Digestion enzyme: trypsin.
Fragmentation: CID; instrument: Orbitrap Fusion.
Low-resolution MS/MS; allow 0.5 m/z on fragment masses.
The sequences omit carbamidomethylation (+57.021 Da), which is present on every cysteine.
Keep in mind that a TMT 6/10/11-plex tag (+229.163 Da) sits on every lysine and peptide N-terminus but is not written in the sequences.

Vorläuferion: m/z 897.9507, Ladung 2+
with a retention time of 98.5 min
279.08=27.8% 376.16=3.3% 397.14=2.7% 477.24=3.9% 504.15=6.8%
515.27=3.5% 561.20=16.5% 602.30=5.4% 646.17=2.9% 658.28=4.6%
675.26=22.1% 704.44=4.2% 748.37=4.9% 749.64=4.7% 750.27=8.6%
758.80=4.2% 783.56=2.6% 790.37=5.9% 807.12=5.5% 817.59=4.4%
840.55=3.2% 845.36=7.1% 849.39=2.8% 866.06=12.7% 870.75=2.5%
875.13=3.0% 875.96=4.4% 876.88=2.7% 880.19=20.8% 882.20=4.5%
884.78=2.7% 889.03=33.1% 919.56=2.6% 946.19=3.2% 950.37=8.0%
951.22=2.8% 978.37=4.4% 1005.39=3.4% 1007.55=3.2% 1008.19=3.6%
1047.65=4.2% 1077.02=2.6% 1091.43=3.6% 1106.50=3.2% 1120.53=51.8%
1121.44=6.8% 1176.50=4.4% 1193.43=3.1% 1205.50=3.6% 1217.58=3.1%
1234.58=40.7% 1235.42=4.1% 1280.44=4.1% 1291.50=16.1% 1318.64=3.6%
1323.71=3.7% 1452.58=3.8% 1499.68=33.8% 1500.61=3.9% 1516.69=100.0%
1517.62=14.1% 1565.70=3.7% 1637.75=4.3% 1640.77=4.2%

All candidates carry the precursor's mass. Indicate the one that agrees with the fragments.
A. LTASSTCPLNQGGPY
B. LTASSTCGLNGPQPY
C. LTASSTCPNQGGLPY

B, sequence LTASSTCGLNGPQPY. Number of matched b and y ions: 14 for A, 19 for B and 14 for C.

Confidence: 99%
Matched peaks:
b13 1516.69
b9 1120.53
b10 1234.58
b13-17 1499.68
precursor-18(2+) 889.03
y2 279.08
y6 675.26
y5 561.20
b11 1291.50
b13 13C 1517.62
b7 950.37
y8 845.36
y4 504.15
b9 13C 1121.44
b6 790.37
b4 602.30
y6-17 658.28
y11-17 1176.50
b10 13C 1235.42
y12 1280.44
b13-17 13C 1500.61
y14 1452.58
b3 515.27
y9 1005.39
b8 1007.55
y10 1106.50
b10-17 1217.58
y11 1193.43
b7 13C 951.22